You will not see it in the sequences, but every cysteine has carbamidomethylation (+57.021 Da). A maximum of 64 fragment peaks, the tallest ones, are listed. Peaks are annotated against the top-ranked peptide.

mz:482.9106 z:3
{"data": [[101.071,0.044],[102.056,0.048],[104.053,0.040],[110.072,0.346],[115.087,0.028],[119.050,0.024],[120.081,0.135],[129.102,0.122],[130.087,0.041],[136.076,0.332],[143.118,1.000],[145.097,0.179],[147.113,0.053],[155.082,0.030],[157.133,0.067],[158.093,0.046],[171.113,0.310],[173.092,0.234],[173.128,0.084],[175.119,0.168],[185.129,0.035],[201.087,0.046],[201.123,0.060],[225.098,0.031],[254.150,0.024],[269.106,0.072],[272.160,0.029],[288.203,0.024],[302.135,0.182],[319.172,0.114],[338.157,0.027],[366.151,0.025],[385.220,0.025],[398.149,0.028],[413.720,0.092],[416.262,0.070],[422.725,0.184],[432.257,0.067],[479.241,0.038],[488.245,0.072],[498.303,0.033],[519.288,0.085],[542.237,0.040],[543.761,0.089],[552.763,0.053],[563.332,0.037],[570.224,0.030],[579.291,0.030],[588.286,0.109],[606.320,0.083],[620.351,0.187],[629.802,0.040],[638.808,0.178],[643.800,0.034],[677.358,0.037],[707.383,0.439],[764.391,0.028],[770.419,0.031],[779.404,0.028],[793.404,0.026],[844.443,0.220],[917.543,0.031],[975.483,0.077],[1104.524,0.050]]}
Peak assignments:
mz,ion
175.119,y1
288.203,y2
416.262,y4
563.332,y5
620.351,y6
707.383,y7
844.443,y8
422.725,y8++
975.483,y9
488.245,y9++
1104.524,y10
552.763,y10++
588.286,y11++
638.808,y12++
171.113,b2
272.160,b3
158.093,y1-NH3
413.720,y8-H2O++
479.241,y9-H2O++
543.761,y10-H2O++
629.802,y12-H2O++
254.150,b3-H2O
143.118,a2
145.097,internal TA-CO
155.082,internal TA-H2O
157.133,internal AL-CO
173.092,internal TA
173.128,internal VT-CO
185.129,internal AL
201.087,internal AE
201.123,internal VT
225.098,internal HS
269.106,internal MH
302.135,internal TAE
398.149,internal EMH
102.056,E immonium
104.053,M immonium
110.072,H immonium
120.081,F immonium
Proposed peptide: AVTAEMHSGFGALR (prob. 0.99)
PTMs: none
Formula: C62H99N19O19S
Calculated monoisotopic mass: 1445.7085 Da
Error: +1.0 ppm
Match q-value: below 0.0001
Protein match: Glutathione S-transferase domain protein (MXAN_0874, Q1DDY8)
Protein's organism: Myxococcus xanthus
Order taken from the database: A1-V2, G11-A12

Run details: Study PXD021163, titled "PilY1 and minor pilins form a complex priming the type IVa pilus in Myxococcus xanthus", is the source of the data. Sample: Myxococcus xanthus DK 1622. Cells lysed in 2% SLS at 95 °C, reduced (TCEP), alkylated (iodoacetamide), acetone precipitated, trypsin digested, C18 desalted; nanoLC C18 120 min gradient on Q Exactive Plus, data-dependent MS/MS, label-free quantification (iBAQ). Sample details: strain: DK1622 derivative. The sample was digested using trypsin.